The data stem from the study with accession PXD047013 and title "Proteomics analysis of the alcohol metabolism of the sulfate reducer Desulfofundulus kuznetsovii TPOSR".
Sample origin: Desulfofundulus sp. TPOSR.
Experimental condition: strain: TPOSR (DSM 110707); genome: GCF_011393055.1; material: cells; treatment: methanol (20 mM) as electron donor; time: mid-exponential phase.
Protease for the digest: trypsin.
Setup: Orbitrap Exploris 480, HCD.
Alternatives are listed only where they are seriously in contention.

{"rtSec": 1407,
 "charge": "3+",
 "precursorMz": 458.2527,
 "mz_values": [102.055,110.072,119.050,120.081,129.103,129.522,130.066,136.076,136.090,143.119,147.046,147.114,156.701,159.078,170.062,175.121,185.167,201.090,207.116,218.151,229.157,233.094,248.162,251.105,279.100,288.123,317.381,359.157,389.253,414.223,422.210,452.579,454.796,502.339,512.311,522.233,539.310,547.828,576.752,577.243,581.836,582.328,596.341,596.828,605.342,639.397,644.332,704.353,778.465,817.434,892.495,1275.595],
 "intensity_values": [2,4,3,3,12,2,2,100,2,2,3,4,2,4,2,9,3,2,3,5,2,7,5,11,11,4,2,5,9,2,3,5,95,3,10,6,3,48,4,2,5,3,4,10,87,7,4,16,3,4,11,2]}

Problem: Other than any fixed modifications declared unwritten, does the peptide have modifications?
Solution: No reportable modification.

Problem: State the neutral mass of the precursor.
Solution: In daltons, 1371.736, from (m/z − 1.00728) × 3.

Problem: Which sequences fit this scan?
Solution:
1. YDADIRHILTR, 99%

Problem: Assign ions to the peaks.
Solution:
175.121  y(1)
389.253  y(3)
502.339  y(4)
639.397  y(5)
454.796  y(7) 2+
512.311  y(8) 2+
547.828  y(9) 2+
605.342  y(10) 2+
279.100  b(2)
539.310  y(9)-NH3 2+
596.341  y(10)-H2O 2+
596.828  y(10)-NH3 2+
251.105  a(2)
452.579  precursor-NH3 3+
110.072  Imm-H
136.076  Imm-Y

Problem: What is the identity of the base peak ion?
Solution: mz=136.076; ion=Imm-Y; description=the immonium ion of tyrosine

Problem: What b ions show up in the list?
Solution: b2.

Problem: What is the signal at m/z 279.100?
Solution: The ion b(2) accounts for m/z 279.100: the first 2 residues (YD), charge 1+.